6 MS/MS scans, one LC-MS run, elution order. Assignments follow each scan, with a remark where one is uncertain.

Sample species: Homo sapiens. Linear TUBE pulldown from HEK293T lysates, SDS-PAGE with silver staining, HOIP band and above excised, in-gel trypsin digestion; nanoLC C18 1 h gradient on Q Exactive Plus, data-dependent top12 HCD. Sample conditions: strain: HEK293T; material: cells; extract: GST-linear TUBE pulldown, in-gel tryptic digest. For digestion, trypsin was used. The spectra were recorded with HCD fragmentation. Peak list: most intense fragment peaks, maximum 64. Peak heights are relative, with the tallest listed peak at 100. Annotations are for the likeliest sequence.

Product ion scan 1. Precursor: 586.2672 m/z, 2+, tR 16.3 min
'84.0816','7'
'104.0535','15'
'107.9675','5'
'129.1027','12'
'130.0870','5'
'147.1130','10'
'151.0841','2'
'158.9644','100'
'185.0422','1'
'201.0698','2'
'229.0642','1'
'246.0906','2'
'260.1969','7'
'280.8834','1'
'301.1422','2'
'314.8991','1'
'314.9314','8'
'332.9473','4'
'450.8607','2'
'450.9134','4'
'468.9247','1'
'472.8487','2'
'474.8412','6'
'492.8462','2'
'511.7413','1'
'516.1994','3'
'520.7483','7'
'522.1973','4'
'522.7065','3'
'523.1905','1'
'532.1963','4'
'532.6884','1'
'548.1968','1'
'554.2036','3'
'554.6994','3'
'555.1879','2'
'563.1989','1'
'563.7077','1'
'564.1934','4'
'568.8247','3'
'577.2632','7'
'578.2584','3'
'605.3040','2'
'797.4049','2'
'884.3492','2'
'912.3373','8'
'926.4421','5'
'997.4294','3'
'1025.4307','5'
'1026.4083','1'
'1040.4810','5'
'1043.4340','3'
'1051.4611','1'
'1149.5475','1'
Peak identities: 147.1130 [y1 +K], 260.1969 [y2 +L], 797.4049 [y6], 926.4421 [y7 +E], 1040.4810 [y8 +N], 520.7483 [y8++], 246.0906 [b2 +MN], 912.3373 [b7], 1025.4307 [b8 +L], 129.1027 [y1-H2O], 130.0870 [y1-NH3], 511.7413 [y8-H2O++], 229.0642 [b2-NH3], 884.3492 [a7], 997.4294 [a8], 577.2632 [precursor-H2O++], 84.0816 [immonium K-NH3], 104.0535 [immonium M]
Call: MNEEKEELK, carrying a sodium ion in place of a proton (+21.982 Da) at an undetermined site (probable)
Precursor neutral mass: 1170.520 Da

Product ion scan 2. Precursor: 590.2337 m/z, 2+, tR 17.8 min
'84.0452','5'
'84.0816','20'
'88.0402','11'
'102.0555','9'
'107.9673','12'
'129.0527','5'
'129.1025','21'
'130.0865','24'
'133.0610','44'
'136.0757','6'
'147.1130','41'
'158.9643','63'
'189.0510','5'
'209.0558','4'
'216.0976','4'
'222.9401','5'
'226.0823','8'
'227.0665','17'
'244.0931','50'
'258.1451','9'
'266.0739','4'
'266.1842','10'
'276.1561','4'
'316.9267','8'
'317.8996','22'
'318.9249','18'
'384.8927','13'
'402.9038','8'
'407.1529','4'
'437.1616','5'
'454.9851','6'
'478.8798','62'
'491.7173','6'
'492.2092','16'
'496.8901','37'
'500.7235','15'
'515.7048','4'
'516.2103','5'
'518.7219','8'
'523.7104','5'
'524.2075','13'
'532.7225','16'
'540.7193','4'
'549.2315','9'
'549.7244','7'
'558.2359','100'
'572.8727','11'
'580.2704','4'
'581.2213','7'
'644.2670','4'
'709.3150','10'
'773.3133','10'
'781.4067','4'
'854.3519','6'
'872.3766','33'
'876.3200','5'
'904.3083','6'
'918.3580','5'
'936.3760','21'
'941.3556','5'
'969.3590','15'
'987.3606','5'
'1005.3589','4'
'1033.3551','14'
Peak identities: none made
Call: no reliable match
Precursor neutral mass: 1178.453 Da

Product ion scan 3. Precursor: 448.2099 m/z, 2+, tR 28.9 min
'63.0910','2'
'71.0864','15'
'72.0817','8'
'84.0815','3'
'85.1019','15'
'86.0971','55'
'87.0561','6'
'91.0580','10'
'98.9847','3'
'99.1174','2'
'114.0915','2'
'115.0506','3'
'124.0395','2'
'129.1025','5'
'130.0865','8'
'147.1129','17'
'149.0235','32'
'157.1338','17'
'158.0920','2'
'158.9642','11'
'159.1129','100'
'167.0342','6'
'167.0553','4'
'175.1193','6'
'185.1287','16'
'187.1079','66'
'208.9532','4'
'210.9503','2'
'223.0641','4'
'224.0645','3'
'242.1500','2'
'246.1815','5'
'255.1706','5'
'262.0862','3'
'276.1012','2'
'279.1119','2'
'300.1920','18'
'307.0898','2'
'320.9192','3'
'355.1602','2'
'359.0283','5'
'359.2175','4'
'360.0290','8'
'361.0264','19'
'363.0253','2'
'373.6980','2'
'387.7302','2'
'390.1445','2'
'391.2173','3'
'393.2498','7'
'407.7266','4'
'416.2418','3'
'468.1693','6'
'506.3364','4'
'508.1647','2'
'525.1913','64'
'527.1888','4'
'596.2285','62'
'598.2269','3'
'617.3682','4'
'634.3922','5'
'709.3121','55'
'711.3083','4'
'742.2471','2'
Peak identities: 175.1193 [y1 +R], 468.1693 [y4 +GSC[+45.9877]], 525.1913 [y5 +G], 596.2285 [y6 +A], 709.3121 [y7 +L], 355.1602 [y7++], 187.1079 [b2 +SV], 300.1920 [b3 +L], 158.0920 [y1-NH3], 307.0898 [y2-NH3], 508.1647 [y5-NH3], 159.1129 [a2], 87.0561 [GG-CO internal], 115.0506 [GG internal], 157.1338 [LA-CO internal], 185.1287 [LA internal], 242.1500 [LAG internal], 72.0817 [immonium V], 86.0971 [immonium L/I]
Call: SVLAGGSC[+45.9877]R (favoured)
Precursor neutral mass: 894.405 Da

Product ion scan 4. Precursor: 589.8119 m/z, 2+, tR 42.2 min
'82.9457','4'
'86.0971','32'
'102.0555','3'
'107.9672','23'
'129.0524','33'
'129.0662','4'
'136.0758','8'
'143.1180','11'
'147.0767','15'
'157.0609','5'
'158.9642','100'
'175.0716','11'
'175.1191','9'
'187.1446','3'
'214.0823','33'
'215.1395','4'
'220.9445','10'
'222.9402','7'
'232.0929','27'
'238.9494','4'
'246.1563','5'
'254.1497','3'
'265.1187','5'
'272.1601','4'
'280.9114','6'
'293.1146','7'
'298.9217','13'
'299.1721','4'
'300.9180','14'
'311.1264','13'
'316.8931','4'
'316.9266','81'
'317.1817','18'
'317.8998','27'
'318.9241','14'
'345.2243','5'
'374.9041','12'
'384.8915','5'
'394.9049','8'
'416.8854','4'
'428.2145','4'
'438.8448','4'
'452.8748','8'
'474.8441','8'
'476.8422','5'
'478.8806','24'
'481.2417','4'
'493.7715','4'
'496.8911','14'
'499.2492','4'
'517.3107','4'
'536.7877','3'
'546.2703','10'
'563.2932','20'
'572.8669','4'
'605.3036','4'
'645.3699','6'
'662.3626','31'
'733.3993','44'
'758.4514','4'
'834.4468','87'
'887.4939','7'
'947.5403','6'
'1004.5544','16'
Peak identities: 175.1191 [y1 +R], 246.1563 [y2 +A], 345.2243 [y3 +V], 563.2932 [y4 +W[Dioxidation]], 662.3626 [y5 +V], 733.3993 [y6 +A], 834.4468 [y7 +T], 947.5403 [y8 +L], 1004.5544 [y9 +G], 175.0716 [b2 +SS], 232.0929 [b3 +G], 546.2703 [y4-NH3], 493.7715 [y9-H2O++], 157.0609 [b2-H2O], 214.0823 [b3-H2O], 428.2145 [b5-H2O], 499.2492 [b6-H2O], 147.0767 [a2], 254.1497 [GLT-H2O internal], 272.1601 [GLT internal], 86.0971 [immonium L/I]
Call: SSGLTAVW[Dioxidation]VAR (probable)
Modifications: dioxidation on W8
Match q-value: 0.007
Precursor neutral mass: 1177.609 Da

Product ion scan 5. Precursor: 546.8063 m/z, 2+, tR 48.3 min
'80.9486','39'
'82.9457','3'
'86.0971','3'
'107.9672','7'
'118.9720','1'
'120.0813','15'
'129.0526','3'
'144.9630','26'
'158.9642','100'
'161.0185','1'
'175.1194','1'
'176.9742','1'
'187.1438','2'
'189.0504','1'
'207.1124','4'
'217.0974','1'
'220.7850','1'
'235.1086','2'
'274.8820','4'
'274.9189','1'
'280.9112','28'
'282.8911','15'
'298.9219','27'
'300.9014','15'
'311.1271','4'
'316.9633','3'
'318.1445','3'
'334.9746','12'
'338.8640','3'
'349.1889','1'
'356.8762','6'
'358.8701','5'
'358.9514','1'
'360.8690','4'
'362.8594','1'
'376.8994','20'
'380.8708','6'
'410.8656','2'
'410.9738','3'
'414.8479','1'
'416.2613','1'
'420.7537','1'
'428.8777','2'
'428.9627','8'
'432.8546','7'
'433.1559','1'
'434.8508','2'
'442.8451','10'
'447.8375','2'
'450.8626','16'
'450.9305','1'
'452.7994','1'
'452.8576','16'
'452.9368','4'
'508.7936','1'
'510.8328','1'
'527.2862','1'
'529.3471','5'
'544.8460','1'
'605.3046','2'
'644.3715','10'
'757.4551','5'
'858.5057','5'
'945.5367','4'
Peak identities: 175.1194 [y1 +R], 416.2613 [y3 +QL], 529.3471 [y4 +I], 644.3715 [y5 +D], 757.4551 [y6 +L], 858.5057 [y7 +T], 945.5367 [y8 +S], 235.1086 [b2 +FS], 420.7537 [y7-H2O++], 217.0974 [b2-H2O], 318.1445 [b3-H2O], 207.1124 [a2], 86.0971 [immonium L/I], 120.0813 [immonium F]
Call: FSTLDIQLR (probable)
Modifications: none
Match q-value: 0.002
Precursor neutral mass: 1091.598 Da

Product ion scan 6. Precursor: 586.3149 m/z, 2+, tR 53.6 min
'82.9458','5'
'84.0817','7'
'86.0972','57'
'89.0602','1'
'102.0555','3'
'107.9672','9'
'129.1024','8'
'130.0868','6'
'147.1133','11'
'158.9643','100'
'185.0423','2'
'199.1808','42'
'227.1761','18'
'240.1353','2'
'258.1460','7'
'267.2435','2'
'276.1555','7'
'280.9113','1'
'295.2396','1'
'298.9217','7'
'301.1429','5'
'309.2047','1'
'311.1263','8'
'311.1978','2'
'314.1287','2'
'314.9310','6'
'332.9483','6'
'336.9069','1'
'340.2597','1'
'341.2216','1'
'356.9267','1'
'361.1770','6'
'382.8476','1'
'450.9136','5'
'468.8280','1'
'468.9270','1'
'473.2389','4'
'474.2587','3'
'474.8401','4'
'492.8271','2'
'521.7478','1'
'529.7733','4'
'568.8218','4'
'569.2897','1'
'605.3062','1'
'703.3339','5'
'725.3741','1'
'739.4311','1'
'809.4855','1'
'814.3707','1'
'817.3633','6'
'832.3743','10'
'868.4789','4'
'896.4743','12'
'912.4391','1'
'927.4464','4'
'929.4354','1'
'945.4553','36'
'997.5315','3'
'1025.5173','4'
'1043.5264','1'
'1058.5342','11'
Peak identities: 147.1133 [y1 +K], 276.1555 [y2 +E], 703.3339 [y5 +YLE[Cation:Na]], 832.3743 [y6 +E], 945.4553 [y7 +L], 1058.5342 [y8 +L], 529.7733 [y8++], 227.1761 [b2 +LL], 340.2597 [b3 +L], 896.4743 [b7], 1025.5173 [b8 +E], 129.1024 [y1-H2O], 130.0868 [y1-NH3], 258.1460 [y2-H2O], 927.4464 [y7-H2O], 199.1808 [a2], 868.4789 [a7], 84.0817 [immonium K-NH3], 86.0972 [immonium L/I], 102.0555 [immonium E]
Call: LLLEYLEEK with a sodium ion in place of a proton (+21.982 Da); the site is not settled (probable)
Precursor neutral mass: 1170.615 Da